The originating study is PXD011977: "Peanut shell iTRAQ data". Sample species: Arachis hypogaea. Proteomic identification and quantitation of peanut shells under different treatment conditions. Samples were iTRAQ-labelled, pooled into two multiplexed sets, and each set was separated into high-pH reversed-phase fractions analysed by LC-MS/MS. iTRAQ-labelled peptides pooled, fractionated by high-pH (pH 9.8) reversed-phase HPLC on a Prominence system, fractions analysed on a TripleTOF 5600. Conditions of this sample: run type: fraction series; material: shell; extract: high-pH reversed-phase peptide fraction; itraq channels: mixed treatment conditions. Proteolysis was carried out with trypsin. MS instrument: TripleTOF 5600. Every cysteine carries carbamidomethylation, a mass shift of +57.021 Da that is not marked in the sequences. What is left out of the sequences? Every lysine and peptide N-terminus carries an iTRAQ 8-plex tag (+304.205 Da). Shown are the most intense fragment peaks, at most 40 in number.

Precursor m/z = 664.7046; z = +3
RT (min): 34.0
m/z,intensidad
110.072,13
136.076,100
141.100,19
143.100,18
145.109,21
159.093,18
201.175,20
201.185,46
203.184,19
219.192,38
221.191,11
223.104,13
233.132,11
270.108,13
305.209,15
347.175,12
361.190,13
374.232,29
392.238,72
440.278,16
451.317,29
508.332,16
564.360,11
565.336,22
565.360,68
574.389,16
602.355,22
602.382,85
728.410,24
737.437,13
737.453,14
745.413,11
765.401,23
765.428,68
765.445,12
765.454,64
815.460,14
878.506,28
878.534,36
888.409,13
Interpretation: SPLYIVAESYGGK [0.99]
PTMs: only the fixed ones | Chemical formula: C78[13C]14H146N20[15N]2O26 | Theoretical neutral mass: 1991.1189 Da | Error: -13.5 ppm | Stretches of unproven order: P2-L3, V6-E8
Annotated peaks:
* 136.076 = immonium Y
* 305.209 = tag ion
* 392.238 = b1
* 451.317 = y1
* 508.332 = y2
* 565.360 = y3
* 574.389 = a3
* 602.382 = b3
* 728.410 = y4
* 737.453 = a4
* 765.445 = b4
* 815.460 = y5
* 878.534 = b5